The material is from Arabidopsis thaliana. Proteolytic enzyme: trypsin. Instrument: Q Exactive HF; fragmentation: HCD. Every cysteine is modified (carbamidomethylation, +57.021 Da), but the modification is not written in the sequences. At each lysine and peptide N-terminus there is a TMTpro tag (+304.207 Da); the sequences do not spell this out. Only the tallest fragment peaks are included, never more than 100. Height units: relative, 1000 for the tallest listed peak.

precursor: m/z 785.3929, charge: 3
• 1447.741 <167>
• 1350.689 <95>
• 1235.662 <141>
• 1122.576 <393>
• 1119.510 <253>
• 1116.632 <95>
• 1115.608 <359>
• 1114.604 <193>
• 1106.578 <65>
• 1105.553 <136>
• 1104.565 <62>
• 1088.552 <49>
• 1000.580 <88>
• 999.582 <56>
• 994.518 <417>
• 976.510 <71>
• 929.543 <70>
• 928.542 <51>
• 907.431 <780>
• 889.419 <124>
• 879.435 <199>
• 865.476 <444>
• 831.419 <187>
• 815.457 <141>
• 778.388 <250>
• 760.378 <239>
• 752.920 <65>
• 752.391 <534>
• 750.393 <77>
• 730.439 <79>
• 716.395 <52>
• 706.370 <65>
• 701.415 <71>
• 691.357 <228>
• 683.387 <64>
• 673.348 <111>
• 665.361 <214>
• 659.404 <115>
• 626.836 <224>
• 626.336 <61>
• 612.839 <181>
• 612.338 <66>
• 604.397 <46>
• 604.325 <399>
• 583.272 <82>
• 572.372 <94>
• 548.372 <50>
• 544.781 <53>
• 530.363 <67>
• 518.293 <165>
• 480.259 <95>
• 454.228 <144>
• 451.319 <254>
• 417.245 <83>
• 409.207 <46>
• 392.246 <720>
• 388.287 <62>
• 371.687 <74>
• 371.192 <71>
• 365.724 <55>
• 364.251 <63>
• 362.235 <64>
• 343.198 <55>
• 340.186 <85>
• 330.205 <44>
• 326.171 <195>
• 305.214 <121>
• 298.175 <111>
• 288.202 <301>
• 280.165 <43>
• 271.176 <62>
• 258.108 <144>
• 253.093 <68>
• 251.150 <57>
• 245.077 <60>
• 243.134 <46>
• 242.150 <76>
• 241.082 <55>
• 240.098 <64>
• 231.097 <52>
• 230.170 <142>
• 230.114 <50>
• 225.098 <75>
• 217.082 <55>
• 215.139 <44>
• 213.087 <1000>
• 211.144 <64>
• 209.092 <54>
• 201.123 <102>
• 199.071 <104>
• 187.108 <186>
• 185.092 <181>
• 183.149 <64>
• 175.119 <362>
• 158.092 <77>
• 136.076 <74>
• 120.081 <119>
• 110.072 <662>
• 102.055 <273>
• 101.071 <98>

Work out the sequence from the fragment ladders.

For the precursor at m/z 785.3929 in charge state 3+, the neutral mass is 2353.157 Da.

y ladder from the C-terminus, baseline water + proton = 19.018:
y1 175.119: +156.101 = R
y2 288.202: +113.083 = L/I
y3 417.245: +129.043 = E
y4 518.293: +101.048 = T
y5 665.361: +147.068 = F
y6 752.391: +87.030 = S
y7 865.476: +113.085 = L/I
y8 994.518: +129.042 = E
y9 1122.576: +128.058 = Q
y10 1235.662: +113.086 = L/I
y11 1350.689: +115.027 = D
y12 1447.741: +97.052 = P
Mass difference, last y ion to MH+: 906.42 = a gap, left open

b series, read from the N-terminus, beginning at a proton (1.007):
b1 392.246: +391.239 = S with the terminal +304.21
b3 604.325: +212.079 = a gap (could be D + P, in either order)
b4 691.357: +87.032 = S
b5 778.388: +87.031 = S
b6 907.431: +129.043 = E
b8 1119.510: +212.079 = a gap (could be D + P, in either order)

Partial sequence: S[gap 212.079]SSEPDLQELSFTELR. L is written for L/I.

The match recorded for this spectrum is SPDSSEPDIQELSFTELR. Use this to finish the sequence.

Gap 212.079 -> PD (212.080)
Calculated mass 2353.161 Da; observed 2353.157 Da.

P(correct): 0.99
Peak annotations: 101.071: Q immonium; 102.055: E immonium; 120.081: F immonium; 158.092: y1-NH3+; 175.119: y1+; 185.092: int(PD-CO); 199.071: int(SE-H2O); 201.123: int(LS); 213.087: int(PD); 215.139: int(EL-CO); 217.082: int(SE); 230.114: int(QE-CO); 231.097: int(TE); 240.098: int(QE-H2O); 242.150: int(IQ); 243.134: int(EL); 258.108: int(QE); 271.176: y2-NH3+; 288.202: y2+; 305.214: whole tag; 326.171: int(PDI); 364.251: a1+; 371.192: int(IQE); 392.246: b1+; 417.245: y3+; 454.228: int(PDIQ); 518.293: y4+; 583.272: int(PDIQE); 604.325: b3+; 665.361: y5+; 673.348: b4-H2O+; 691.357: b4+; 750.393: a5+; 752.391: y6+; 760.378: b5-H2O+; 778.388: b5+; 865.476: y7+; 879.435: a6+; 889.419: b6-H2O+; 907.431: b6+; 976.510: y8-H2O+; 994.518: y8+; 1104.565: y9-H2O+; 1105.553: y9-NH3+; 1119.510: b8+; 1122.576: y9+; 1235.662: y10+; 1350.689: y11+; 1447.741: y12+